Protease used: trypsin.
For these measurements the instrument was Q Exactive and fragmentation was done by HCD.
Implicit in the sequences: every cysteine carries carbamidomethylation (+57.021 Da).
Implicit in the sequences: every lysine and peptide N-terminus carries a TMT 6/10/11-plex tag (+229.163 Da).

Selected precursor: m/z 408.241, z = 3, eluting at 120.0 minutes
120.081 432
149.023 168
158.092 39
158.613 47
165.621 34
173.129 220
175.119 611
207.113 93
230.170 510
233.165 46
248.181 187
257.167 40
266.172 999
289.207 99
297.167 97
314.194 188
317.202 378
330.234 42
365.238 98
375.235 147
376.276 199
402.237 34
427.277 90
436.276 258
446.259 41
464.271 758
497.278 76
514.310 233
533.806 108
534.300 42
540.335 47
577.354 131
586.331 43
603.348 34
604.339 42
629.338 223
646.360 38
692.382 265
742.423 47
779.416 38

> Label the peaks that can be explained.
y1 +R 175.119
y4(2+) +SIR 266.172
y5 +N[Deamidated] 646.360
b1 +S 317.202
b2 +F 464.271
b3 +I 577.354
b4 +N[Deamidated] 692.382
b5 +S 779.416
y1-NH3 158.092
y2-NH3 314.194
y3-NH3 427.277
y4-NH3 514.310
y4-H2O(2+) 257.167
y5-NH3 629.338
y6-NH3 742.423
b2-H2O 446.259
a1 289.207
a2 436.276
prec-H2O(3+) 402.237
immonium F 120.081
tag ion 230.170

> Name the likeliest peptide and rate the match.
SFIN[Deamidated]SIRR [99%]

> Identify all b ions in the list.
b1, b2, b3, b4 and b5.